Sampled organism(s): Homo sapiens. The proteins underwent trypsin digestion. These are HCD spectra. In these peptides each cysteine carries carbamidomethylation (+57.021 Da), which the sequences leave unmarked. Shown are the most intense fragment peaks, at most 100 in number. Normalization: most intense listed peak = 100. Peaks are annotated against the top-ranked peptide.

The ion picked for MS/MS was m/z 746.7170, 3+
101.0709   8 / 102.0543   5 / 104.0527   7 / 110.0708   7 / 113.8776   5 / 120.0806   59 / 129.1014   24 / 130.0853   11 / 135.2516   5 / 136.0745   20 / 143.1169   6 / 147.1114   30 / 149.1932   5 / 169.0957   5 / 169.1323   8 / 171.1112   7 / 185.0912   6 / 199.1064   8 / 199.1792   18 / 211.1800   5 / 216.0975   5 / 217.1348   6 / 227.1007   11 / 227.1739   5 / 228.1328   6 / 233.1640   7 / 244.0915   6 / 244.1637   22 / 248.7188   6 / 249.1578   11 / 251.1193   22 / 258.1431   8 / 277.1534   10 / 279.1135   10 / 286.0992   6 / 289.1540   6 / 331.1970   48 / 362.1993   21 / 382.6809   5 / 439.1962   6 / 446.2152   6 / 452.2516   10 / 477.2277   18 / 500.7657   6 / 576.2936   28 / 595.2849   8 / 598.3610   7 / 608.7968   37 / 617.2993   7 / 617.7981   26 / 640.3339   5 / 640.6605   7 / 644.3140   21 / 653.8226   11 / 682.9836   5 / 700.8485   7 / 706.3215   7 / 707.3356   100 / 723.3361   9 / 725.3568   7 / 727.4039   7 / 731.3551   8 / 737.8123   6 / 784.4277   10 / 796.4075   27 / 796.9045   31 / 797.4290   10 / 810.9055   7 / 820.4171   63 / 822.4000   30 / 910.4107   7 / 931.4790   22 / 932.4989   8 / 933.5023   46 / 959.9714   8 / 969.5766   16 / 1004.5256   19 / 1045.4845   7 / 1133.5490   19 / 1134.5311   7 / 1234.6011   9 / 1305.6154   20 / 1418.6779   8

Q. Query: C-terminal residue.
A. That is lysine (K).

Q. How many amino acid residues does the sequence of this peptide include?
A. 21 residues.

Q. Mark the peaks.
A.
mz,ion
707.34,y6
820.42,y7
120.08,immonium F
933.50,y8
608.80,b12-H2O^2
147.11,y1
576.29,y5
617.80,b12^2
129.10,y1-H2O
931.48,b9
644.31,b13-H2O^2
362.20,y3
1305.62,b13
1133.55,b11
1004.53,y9
477.23,y4
199.18,internal-LI-CO
130.09,y1-NH3
784.43,b8
1234.60,b12
258.14,b3
727.40,b7
598.36,b6
171.11,b2
104.05,immonium M
700.85,b14-H2O^2
500.77,b10-H2O^2
143.12,a2
216.10,internal-NT
102.05,immonium E
227.17,internal-LI

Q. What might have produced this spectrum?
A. VASRIAEGFSDTALIMVDNTK
P(correct): 0.99

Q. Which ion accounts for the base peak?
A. At m/z 707.3356: y6, corresponding to the last 6 residues (MVDNTK), charge 1+.

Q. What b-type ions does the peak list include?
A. b2, b3, b6, b7, b8, b9, b11, b12 and b13.

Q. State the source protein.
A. ER membrane protein complex subunit 8 (EMC8, O43402), residues 111 to 131.